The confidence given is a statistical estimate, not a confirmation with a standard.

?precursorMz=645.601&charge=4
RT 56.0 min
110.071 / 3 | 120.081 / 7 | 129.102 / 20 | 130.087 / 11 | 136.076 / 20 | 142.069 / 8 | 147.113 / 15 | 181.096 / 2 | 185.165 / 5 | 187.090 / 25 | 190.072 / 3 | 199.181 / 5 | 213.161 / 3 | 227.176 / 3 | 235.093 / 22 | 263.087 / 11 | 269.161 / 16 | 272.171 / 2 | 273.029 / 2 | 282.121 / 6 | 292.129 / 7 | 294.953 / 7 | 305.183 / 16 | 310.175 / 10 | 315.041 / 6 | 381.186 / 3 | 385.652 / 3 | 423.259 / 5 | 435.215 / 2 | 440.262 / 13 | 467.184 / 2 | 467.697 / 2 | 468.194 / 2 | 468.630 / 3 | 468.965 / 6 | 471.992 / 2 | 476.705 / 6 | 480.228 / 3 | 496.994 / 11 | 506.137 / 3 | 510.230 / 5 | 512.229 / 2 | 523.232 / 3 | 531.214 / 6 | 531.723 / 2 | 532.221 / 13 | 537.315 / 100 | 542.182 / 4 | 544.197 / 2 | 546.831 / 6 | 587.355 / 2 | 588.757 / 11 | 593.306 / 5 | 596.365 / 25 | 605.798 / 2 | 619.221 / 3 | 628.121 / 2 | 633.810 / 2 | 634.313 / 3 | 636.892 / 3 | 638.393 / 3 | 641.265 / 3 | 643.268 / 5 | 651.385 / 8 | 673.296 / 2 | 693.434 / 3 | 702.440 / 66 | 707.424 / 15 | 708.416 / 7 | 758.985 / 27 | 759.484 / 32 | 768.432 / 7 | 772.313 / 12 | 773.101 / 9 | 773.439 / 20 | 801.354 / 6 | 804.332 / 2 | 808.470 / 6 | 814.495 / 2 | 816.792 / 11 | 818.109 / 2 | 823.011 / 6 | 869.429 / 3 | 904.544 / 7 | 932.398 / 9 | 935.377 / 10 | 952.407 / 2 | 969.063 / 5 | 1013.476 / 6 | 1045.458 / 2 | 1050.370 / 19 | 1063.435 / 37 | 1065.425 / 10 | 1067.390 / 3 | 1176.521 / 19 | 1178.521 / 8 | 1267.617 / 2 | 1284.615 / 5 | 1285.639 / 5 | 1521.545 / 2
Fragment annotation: y1 +K (147.113), y3 +SA (305.183), y6 +AFK (651.385), y10++ (546.831), y11++ +V (596.365), y13++ +LV (702.440), y13+++ (468.630), y14++ +I (758.985), y15++ +Q (823.011), y16++ +Y (904.544), y17++ +E (969.063), y21+++ (773.101), y22+++ +M (816.792), b2 +MM (263.087), b5 +SGH (544.197), b6 +V (643.268), b7 +E (772.313), b8 +Y (935.377), b8++ (468.194), b9 +Q (1063.435), b9++ (532.221), b10 +I (1176.521), b10++ (588.757), y1-H2O (129.102), y1-NH3 (130.087), y11-H2O++ (587.355), y12-H2O++ (636.892), y13-H2O++ (693.434), y15-NH3++ (814.495), a2 (235.093), int LV-CO (185.165), int IL-CO (199.181), int LV (213.161), int IL (227.176), int SGH (282.121), int YQ (292.129), int SGHV (381.186), immonium H (110.071), immonium F (120.081), immonium Y (136.076), y14++ iso1 (759.484), y21+++ iso1 (773.439)
What it could be:
  MMSGHVEYQILVVTRLAAFKSAK	high
Share of listed intensity explained: 56%; Species: Homo sapiens

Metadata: Derived from Homo sapiens. The proteins were cleaved with trypsin. Which fragmentation method? HCD.